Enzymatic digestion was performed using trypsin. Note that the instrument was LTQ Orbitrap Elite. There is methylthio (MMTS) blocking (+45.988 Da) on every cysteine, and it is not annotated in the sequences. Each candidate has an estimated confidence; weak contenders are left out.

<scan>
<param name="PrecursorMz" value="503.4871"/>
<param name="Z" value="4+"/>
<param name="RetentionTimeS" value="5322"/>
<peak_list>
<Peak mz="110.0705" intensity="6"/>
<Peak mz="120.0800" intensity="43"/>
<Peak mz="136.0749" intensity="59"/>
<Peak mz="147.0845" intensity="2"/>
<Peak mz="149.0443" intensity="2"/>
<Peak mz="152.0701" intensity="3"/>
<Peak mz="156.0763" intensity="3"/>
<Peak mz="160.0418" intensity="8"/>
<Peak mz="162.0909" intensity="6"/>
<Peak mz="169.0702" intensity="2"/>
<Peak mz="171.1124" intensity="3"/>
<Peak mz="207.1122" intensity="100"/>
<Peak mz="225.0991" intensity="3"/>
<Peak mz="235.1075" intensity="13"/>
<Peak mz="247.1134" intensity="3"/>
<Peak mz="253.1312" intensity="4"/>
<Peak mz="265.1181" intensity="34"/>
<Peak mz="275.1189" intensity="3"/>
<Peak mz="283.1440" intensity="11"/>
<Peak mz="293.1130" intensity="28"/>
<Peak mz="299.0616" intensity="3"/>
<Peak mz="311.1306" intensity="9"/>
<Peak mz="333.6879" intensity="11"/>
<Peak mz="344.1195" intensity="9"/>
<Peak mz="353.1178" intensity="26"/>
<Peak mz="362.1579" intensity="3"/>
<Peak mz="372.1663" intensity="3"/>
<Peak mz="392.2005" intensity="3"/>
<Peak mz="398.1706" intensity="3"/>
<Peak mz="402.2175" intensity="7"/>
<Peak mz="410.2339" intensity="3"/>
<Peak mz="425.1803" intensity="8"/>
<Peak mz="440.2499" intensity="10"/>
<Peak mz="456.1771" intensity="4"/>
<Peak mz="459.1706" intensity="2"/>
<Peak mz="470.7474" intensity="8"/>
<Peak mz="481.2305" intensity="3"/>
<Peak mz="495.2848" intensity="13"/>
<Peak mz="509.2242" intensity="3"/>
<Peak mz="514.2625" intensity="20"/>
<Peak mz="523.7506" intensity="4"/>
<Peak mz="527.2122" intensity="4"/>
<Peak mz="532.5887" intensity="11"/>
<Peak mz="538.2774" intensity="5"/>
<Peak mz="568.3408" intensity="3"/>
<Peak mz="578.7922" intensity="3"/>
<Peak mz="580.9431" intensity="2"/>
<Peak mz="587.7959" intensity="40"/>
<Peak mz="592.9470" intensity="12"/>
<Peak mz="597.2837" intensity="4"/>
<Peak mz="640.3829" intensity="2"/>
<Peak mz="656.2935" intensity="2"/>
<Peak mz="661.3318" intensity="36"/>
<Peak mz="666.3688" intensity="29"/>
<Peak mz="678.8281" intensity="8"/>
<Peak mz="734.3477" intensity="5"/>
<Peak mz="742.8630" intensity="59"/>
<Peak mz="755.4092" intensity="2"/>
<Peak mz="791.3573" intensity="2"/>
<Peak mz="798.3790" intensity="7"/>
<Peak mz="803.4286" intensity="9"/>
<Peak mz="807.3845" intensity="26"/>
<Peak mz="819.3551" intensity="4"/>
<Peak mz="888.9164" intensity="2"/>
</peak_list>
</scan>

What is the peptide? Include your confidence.
SFYEYFFSHHPEHRK
Assignment confidence: secure

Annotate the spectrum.
a2: 207.11
y11++: 742.86
immonium Y: 136.07
immonium F: 120.08
y9++: 587.80
y10++: 661.33
int. YE-CO: 265.12
y5: 666.37
int. YE: 293.11
y12++: 807.38
y8++: 514.26
b2: 235.11
y13+++: 592.95
y5++: 333.69
y6: 803.43
y7++: 470.75
y6++: 402.22
y12-H2O++: 798.38
immonium H: 110.07
y11-NH3++: 734.35
int. YEY: 456.18
b4: 527.21
y9-H2O++: 578.79
b3: 398.17
int. FSHH: 509.22
y9+++: 392.20
int. SH: 225.10
int. FSH: 372.17
int. SHH: 362.16
y13++: 888.92

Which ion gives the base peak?
For m/z 207.1122, the assignment is a2: the first 2 residues (SF), charge 1+, minus CO.

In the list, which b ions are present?
b2, b3 and b4.

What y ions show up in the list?
y5, y6, y7, y8, y9, y10, y11, y12 and y13.